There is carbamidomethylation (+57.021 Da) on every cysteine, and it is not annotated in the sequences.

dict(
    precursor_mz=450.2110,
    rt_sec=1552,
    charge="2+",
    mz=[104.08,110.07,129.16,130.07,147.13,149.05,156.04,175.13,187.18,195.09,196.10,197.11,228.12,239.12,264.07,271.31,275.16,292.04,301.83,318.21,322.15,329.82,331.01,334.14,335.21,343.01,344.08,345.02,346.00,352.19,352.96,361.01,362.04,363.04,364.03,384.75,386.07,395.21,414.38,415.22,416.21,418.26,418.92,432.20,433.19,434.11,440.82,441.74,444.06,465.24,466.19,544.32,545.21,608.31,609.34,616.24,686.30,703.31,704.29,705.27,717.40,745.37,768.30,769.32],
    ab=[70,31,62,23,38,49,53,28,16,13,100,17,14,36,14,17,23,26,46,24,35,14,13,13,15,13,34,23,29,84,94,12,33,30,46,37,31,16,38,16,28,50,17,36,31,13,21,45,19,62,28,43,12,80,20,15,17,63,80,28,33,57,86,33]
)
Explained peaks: y(1) (147.13), a(2) (264.07), y(2) (275.16), b(2) (292.04), b(3)-H2O (361.01), y(6)++ (384.75), y(5) (608.31), y(5) 13C (609.34), y(6) (768.30), y(6) 13C (769.32)
Best candidate: MCSM(+15.99)VKK (strong, 95%)
Chemical formula: C35H66N10O11S3
Mass error: -0.0 ppm
Share of listed intensity explained: 17%
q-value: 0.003
Order taken from the database: S3-V5

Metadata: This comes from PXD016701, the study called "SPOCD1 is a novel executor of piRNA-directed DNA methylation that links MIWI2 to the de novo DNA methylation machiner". organism=Mus musculus. Sample details: material: foetal testis; time: embryonic day 16.5; genotype: wild type; treatment: benzonase; extract: anti-HA immunoprecipitation. Proteolysis was carried out with trypsin. The instrument in this experiment was Orbitrap Fusion Lumos; ions were fragmented by HCD. Fragment masses are of low resolution, good to about 0.5 m/z.